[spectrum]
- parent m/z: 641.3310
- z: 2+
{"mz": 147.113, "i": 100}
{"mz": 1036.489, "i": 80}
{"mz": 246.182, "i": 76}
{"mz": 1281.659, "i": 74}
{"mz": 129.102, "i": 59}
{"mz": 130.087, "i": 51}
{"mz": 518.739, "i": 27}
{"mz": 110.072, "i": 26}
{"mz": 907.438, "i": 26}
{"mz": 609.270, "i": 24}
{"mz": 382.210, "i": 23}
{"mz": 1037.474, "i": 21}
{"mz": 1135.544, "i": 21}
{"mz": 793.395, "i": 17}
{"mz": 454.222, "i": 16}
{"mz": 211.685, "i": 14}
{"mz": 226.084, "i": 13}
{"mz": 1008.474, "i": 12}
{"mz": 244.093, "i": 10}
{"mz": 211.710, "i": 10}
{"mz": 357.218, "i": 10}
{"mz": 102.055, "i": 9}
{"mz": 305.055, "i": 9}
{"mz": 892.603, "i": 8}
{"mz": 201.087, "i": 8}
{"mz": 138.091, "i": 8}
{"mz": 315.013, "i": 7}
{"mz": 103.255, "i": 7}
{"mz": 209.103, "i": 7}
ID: HAREDAINEVK, almost certain, 99%
PTMs: none
Precursor error: +0.1 ppm
Cleavages seen: 6 of 10
Neutral mass: 1280.647 Da
Order not fixed by the main ion series: H1-A2, R3-D5, A6-I7
Interpreted peaks:
y(1) 147.113
y(2) 246.182
b(2) 209.103
b(5) 609.270
b(7) 793.395
b(8) 907.438
b(8)^2 454.222
b(9) 1036.489
b(9)^2 518.739
b(10) 1135.544
y(1)-18 129.102
y(1)-17 130.087
y(3)-18 357.218
precursor 1281.659
int(NE-18) 226.084
int(NE) 244.093
imm. E 102.055
imm. H 110.072

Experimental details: The analysed material came from Bacillus subtilis subsp. subtilis str. 168. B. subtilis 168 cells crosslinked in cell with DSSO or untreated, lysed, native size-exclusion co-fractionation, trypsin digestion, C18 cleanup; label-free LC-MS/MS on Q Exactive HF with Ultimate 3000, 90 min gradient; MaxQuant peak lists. Protease: trypsin.